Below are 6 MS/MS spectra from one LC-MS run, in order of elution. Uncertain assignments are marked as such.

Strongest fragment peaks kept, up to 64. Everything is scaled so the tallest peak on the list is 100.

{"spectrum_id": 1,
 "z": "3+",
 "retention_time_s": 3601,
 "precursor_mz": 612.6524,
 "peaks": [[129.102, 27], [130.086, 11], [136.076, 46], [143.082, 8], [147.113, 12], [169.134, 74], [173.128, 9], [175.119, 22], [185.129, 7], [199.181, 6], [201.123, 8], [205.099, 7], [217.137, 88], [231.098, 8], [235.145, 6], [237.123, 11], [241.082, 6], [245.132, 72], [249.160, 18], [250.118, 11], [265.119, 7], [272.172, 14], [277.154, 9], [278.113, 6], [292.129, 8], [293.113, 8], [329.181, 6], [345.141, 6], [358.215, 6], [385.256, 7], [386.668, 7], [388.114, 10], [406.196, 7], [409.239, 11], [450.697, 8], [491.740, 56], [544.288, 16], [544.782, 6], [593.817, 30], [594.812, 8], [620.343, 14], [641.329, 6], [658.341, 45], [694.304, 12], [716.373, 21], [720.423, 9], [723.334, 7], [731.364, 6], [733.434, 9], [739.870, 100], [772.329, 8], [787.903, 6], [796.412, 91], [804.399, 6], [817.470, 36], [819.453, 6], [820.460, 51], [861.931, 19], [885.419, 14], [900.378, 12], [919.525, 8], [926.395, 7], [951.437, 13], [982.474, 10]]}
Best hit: LMIYEVSNR[Methyl]PSGVSNR
Match confidence: 85%
Other contenders: none found
Matched peaks: 136.076 -> immonium Y | 175.119 -> y1 | 217.137 -> a2 | 245.132 -> b2 | 249.160 -> int. IY-CO | 265.119 -> int. YE-CO | 277.154 -> int. IY | 293.113 -> int. YE | 358.215 -> b3 | 406.196 -> int. IYE | 544.288 -> y10²⁺ | 593.817 -> y11²⁺ | 658.341 -> y12²⁺ | 716.373 -> y7 | 731.364 -> y13-NH3²⁺ | 739.870 -> y13²⁺ | 787.903 -> y14-NH3²⁺ | 796.412 -> y14²⁺ | 861.931 -> y15²⁺

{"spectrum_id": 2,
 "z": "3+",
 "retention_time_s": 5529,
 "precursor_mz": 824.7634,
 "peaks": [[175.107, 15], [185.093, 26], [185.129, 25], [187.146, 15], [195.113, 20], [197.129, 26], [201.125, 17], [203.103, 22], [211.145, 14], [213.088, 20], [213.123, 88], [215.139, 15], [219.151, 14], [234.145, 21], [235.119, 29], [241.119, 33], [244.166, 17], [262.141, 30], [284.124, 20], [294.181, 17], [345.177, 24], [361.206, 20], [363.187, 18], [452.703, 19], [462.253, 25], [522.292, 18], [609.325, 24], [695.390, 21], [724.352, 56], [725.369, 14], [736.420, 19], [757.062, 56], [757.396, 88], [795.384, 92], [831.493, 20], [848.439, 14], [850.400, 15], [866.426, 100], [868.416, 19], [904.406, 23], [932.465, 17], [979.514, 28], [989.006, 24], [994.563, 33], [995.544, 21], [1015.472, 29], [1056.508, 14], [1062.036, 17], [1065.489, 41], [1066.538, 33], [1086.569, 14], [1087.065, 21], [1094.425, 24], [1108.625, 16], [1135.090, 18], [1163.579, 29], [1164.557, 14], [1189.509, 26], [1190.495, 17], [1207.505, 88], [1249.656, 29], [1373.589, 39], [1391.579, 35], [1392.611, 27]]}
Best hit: TTPPVLDSDGSFFLYSR[Methyl]LTVDK
Match confidence: 35%
Other contenders: none found
Matched peaks: 175.107 -> a2 | 185.093 -> b2-H2O | 203.103 -> b2 | 262.141 -> y2 | 294.181 -> int. PPV | 361.206 -> y3 | 462.253 -> y4 | 522.292 -> int. PPVLD | 609.325 -> int. PPVLDS | 757.396 -> y20³⁺ | 866.426 -> y15-NH3²⁺ | 932.465 -> y16²⁺ | 989.006 -> y17²⁺ | 995.544 -> y8 | 1087.065 -> y19²⁺ | 1108.625 -> y9 | 1163.579 -> b21²⁺

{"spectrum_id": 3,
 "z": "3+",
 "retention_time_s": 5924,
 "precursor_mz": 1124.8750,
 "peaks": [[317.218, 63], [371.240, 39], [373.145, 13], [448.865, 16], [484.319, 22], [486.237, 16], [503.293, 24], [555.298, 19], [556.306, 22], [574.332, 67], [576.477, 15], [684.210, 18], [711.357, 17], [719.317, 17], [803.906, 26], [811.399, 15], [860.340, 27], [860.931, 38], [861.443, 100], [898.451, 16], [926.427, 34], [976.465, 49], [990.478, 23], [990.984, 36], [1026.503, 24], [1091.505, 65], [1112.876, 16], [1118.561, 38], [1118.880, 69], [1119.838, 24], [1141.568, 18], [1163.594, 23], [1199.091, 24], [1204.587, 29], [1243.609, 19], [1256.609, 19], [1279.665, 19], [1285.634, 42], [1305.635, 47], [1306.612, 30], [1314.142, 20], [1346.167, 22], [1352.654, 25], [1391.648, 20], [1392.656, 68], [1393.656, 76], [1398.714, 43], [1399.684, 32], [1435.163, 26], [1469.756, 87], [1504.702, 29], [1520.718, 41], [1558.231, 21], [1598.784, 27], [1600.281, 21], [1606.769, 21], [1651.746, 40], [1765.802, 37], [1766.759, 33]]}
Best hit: NLSQILSDREEIAHNMQSTLDDATDAWGIK selected as M+1
Match confidence: 90%
Other contenders: none found
Matched peaks: 317.218 -> y3 | 503.293 -> y4 | 556.306 -> b5 | 574.332 -> y5 | 803.906 -> b14²⁺ | 860.931 -> b15²⁺ | 861.443 -> y8 | 976.465 -> y9 | 990.478 -> b17²⁺ | 990.984 -> b17²⁺ 13C | 1091.505 -> y10 | 1204.587 -> y11 | 1285.634 -> b11 | 1305.635 -> y12 | 1392.656 -> y13 | 1393.656 -> y13 13C | 1398.714 -> b12 | 1435.163 -> b26²⁺ | 1469.756 -> b13 | 1520.718 -> y14 | 1651.746 -> y15 | 1765.802 -> y16

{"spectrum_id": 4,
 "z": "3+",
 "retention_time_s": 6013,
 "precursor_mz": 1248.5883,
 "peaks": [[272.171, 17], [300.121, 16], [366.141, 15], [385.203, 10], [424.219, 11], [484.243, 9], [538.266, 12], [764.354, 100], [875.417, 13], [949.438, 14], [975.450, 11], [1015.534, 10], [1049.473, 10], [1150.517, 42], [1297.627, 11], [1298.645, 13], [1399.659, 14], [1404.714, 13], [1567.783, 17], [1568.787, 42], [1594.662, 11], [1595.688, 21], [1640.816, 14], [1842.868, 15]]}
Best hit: NQVSLTC[Carbamidomethyl]LVK[Carbamidomethyl]GFYPSDIAVEWESNGQPENNYK
Match confidence: 35%
Other contenders: none found
Matched peaks: 300.121 -> int. PSD | 424.219 -> y3 | 538.266 -> y4 | 764.354 -> y6 | 949.438 -> y8 | 1015.534 -> b9 | 1150.517 -> y10 | 1297.627 -> b22²⁺ | 1404.714 -> b12 | 1567.783 -> b13 | 1594.662 -> y13

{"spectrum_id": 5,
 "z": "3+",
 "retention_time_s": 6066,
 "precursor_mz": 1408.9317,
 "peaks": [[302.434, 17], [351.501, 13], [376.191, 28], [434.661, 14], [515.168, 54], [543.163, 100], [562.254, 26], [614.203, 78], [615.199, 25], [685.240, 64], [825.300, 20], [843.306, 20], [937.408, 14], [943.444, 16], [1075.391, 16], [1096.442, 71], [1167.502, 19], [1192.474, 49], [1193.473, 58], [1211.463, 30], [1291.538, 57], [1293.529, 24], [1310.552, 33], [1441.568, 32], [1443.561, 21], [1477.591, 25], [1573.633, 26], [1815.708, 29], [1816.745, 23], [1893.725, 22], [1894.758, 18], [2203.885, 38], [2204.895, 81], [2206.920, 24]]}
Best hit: C[Pyro-carbamidomethyl]FDHAAGTSYVVGETWEKPYQGWMMVDC[Carbamidomethyl]TC[Carbamidomethyl]LGEGSGR
Match confidence: 35%
Other contenders: none found
Matched peaks: 376.191 -> y4 | 515.168 -> a4 | 543.163 -> b4 | 562.254 -> y6 | 614.203 -> b5 | 685.240 -> b6 | 825.300 -> b8-H2O | 843.306 -> b8 | 1075.391 -> b10-H2O | 1096.442 -> y10 | 1192.474 -> b11 | 1193.473 -> y11-H2O | 1211.463 -> y11 | 1291.538 -> b12 | 1293.529 -> y12-NH3 | 1310.552 -> y12 | 1441.568 -> y13 | 1477.591 -> b14 | 1815.708 -> y16 | 1893.725 -> b17 | 2203.885 -> y19 | 2204.895 -> y19 13C

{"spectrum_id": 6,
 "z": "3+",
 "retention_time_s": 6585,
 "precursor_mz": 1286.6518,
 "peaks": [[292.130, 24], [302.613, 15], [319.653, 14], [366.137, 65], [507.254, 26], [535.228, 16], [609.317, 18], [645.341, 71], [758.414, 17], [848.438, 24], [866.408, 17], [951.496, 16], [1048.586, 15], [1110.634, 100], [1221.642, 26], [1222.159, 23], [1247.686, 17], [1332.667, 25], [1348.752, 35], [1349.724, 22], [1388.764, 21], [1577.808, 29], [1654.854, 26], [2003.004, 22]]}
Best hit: FGSTRGAGTVFDAFPDQVAIQLNDTHPALAIPELMR selected as M+2
Match confidence: 65%
Other contenders: FGSTRGAGTVFDAFPDQ[Deamidated]VAIQLNDTHPALAIPELMR selected as M+1 (10%); FGSTRGAGTVFDAFPDQVAIQ[Deamidated]LNDTHPALAIPELMR selected as M+1 (10%)
Matched peaks under the best match: 292.130 -> b3 | 645.341 -> y5 | 758.414 -> y6 | 1110.634 -> y10 | 1221.642 -> y22²⁺ | 1247.686 -> y11 | 1348.752 -> y12 | 1577.808 -> y14 | 1654.854 -> b32²⁺

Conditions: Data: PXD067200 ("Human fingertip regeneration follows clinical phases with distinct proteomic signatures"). Species sampled: Homo sapiens. Human fingertip amputations were treated with a silicone finger cap with a reservoir from which wound fluid was collected at regular intervals during regeneration. Wound fluid proteomes were profiled by gel-based LC-MS/MS to characterize four clinically defined regeneration phases (coagulation, hypergranulation, proliferation, epithelialization). Each wound fluid sample was separated on a gel and cut into several regions that were measured separately. Wound fluid proteins separated by gel; gel regions excised, reduced, alkylated, in-gel trypsin digested; retention time peptide standards spiked; nano-LC with trap column, 90 min gradient; Q Exactive HF data-dependent acquisition, label-free. The sample: material: wound fluid; clinical group: fingertip amputation wound; treatment: silicone finger cap. For digestion, trypsin was used. Acquired on Q Exactive HF.